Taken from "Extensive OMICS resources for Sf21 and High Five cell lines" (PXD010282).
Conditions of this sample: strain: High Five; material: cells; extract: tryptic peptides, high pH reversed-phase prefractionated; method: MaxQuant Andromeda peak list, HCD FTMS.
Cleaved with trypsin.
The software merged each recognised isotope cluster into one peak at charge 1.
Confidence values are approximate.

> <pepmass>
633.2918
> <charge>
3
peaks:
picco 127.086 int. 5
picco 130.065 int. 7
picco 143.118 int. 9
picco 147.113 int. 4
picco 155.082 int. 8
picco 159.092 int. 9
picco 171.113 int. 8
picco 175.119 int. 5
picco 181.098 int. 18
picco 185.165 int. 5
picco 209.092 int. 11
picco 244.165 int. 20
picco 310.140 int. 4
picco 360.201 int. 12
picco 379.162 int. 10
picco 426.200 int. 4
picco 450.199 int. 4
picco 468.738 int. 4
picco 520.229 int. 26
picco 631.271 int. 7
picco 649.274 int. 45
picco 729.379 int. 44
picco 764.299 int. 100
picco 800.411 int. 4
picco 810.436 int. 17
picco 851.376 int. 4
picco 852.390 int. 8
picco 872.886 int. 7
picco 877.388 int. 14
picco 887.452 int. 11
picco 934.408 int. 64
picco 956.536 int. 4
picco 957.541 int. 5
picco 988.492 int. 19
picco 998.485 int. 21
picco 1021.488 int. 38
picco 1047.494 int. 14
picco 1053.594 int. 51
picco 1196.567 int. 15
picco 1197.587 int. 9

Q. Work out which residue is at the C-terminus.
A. Residue: arginine (R).

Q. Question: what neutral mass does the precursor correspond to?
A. 1896.854 Da, found by subtracting 1.00728 from the m/z and multiplying the difference by 3.

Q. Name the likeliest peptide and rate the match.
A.
1. GPGTNHWTLGIDEC(+57.02)ANR (high, 99%)

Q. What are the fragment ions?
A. 175.119 -> y1; 360.201 -> y3; 520.229 -> y4; 649.274 -> y5; 764.299 -> y6; 877.388 -> y7; 934.408 -> y8; 1047.494 -> y9; 155.082 -> b2; 851.376 -> b8; 426.200 -> b8 2+; 1021.488 -> b10; 631.271 -> y5-H2O; 127.086 -> a2; 143.118 -> internal LG-CO; 171.113 -> internal LG; 159.092 -> immonium W